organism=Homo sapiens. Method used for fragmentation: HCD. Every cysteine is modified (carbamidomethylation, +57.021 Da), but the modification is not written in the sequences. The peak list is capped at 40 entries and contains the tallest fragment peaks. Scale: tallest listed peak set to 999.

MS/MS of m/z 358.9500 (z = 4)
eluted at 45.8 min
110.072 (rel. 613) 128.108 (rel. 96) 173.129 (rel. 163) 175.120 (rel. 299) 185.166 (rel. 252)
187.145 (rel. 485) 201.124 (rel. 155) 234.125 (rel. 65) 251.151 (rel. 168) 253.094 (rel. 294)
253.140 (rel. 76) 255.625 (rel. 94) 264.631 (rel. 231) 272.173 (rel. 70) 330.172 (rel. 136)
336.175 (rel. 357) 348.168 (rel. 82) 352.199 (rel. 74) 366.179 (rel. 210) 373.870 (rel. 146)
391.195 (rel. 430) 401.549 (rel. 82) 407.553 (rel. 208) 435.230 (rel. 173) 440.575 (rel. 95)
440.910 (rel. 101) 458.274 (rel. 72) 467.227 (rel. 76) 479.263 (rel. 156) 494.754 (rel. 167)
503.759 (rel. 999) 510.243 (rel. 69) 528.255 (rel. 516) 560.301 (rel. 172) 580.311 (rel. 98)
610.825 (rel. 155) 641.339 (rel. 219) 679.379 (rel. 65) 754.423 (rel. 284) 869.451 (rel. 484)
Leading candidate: IVTLHDLIHTDR
Confidence in the match: probable, 90%
Monoisotopic mass: 1431.7834 Da; Explained intensity: 85%; Bond coverage: 10 of 11; Species: Homo sapiens; Precursor neutral mass: 1431.771 Da; Residues whose order the peaks leave open: T10-D11
Peaks accounted for: 175.120 (y1), 391.195 (y3), 528.255 (y4), 264.631 (y4²⁺), 641.339 (y5), 754.423 (y6), 869.451 (y7), 435.230 (y7²⁺), 503.759 (y8²⁺), 336.175 (y8³⁺), 560.301 (y9²⁺), 373.870 (y9³⁺), 610.825 (y10²⁺), 407.553 (y10³⁺), 440.575 (y11³⁺), 679.379 (b6), 510.243 (y4-H2O), 255.625 (y4-H2O²⁺), 494.754 (y8-H2O²⁺), 185.166 (a2), 173.129 (internal VT-CO), 201.124 (internal VT), 251.151 (internal LH), 253.094 (internal HD), 352.199 (internal TLH), 366.179 (internal LHD), 467.227 (internal TLHD), 479.263 (internal LHDL), 110.072 (H immonium), 440.910 (y11³⁺ iso1)